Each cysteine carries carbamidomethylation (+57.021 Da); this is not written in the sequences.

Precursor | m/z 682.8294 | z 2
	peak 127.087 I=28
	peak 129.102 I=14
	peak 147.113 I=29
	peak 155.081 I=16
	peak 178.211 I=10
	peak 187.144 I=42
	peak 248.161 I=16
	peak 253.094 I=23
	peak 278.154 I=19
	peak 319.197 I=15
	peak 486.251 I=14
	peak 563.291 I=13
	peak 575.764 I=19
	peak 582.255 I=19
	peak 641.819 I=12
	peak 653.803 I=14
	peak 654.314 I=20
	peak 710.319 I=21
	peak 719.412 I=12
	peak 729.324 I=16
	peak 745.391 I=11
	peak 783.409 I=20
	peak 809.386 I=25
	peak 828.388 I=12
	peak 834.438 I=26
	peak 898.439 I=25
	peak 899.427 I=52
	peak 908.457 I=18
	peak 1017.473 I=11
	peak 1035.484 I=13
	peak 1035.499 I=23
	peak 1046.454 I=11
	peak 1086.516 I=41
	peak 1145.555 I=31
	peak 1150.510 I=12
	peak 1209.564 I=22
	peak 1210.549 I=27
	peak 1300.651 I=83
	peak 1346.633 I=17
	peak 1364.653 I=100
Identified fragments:
| m/z | ion |
|---|---|
| 1364.65 | prec |
| 899.43 | b(8) |
| 187.14 | a(2) |
| 1086.52 | y(10)-64 |
| 147.11 | y(1) |
| 834.44 | y(8)-64 |
| 898.44 | y(8) |
| 1035.50 | y(9) |
| 783.41 | y(7) |
| 575.76 | y(10)(2+) |
| 582.26 | b(5) |
| 248.16 | y(2) |
| 729.32 | b(6) |
| 319.20 | y(3) |
| 129.10 | y(1)-18 |
| 828.39 | b(7) |
| 719.41 | y(7)-64 |
| 1150.51 | y(10) |
| 1017.47 | y(9)-18 |
| 1046.45 | b(9) |
Best hit: TLDHDFVAM[Oxidation]ATK (near certain, 99%)
Chemical formula: C59H93N15O20S; Error: +0.0 ppm; Intensity explained: 54%; Backbone bonds with an ion: 10 of 11; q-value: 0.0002; Protein match: Beta-galactosidase (LOC113504558, A0A7E5WQU6); Residues: 1920-1931; Taxon: Trichoplusia ni; Observed mass: 1363.644 Da; Order not shown by the fragments: T1-L2

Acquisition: The study covers Spodoptera frugiperda and Trichoplusia ni. Sample details: strain: High Five; material: cells; extract: tryptic peptides, high pH reversed-phase prefractionated; method: MaxQuant Andromeda peak list, HCD FTMS. The protein sample was treated with trypsin for digestion. Note that fragments of known charge are reported as if singly charged.